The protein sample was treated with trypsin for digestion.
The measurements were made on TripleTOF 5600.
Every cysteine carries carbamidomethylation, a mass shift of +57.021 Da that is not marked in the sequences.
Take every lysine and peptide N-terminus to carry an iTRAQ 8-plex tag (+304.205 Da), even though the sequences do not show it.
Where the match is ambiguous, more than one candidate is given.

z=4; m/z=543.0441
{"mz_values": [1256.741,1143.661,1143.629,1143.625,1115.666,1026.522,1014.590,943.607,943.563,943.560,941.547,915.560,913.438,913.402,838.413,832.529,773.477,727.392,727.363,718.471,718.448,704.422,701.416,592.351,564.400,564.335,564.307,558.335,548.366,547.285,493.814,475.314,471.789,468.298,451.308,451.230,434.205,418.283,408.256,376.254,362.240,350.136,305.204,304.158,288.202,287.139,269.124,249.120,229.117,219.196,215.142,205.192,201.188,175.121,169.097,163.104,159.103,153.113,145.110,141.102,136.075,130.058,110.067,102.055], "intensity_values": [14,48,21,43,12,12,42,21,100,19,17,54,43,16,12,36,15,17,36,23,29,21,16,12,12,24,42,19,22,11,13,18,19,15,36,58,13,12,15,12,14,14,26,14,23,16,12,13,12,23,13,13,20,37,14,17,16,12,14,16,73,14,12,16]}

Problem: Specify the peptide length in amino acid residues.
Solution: Residue count: 16.

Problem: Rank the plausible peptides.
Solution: {"RLSGPQAELGEYLFER": 0.99}

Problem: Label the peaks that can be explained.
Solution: b6 at 943.56, imm. Y at 136.08, y3 at 451.23, a6 at 915.56, y7 at 913.44, y4 at 564.31, b7 at 1014.59, y1 at 175.12, y5 at 727.36, b4 at 718.45, b8 at 1143.63, b4-NH3 at 701.42, imm. E at 102.06, y2-NH3 at 287.14, b5^2 at 408.26, b9 at 1256.74, y2 at 304.16, internal GEY at 350.14, y3-NH3 at 434.21, y6-H2O at 838.41, y8 at 1026.52, y4-NH3 at 547.29

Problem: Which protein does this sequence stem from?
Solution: Ferritin light chain (FTL, Q2MHN1), residues 154 to 169; number of other genes with the same peptide: 1.